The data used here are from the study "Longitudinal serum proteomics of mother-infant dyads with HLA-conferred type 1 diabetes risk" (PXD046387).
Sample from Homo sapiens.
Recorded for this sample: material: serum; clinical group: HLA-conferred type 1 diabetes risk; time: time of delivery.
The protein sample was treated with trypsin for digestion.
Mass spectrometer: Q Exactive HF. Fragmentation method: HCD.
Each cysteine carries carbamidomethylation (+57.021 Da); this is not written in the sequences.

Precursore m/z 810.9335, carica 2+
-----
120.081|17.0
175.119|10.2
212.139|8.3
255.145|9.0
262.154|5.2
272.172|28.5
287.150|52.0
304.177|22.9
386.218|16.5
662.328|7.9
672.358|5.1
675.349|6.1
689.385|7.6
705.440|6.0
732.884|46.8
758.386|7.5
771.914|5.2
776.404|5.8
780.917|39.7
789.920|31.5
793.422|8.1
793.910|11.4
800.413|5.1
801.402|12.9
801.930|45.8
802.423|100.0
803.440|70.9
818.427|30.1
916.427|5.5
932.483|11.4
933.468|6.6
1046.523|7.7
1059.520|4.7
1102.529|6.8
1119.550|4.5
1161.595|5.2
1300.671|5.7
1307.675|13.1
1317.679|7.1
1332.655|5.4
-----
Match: FRVVSVDENFRPR (99%)
Modified residues: none; Elemental formula: C72H113N23O20; Calculated monoisotopic mass: 1619.8532 Da; Bond coverage: 7 of 12; Source protein: Pregnancy zone protein (PZP, P20742); Protein positions: 145-157; Measured neutral mass: 1619.852 Da
Fragment assignments: y1 175.119, y2 272.172, y5 689.385, y6 818.427, y9 1119.550, y11 1317.679, b2 304.177, b7 803.440, b8 932.483, b9 1046.523, b11^2 675.349, y2-NH3 255.145, y5-NH3 672.358, y6-H2O 800.413, y6-NH3 801.402, y7-NH3 916.427, y9-NH3 1102.529, y11-NH3 1300.671, b2-NH3 287.150, b3-NH3 386.218, b11-NH3 1332.655, precursor-H2O^2 801.930, precursor-NH3^2 802.423, Imm-F 120.081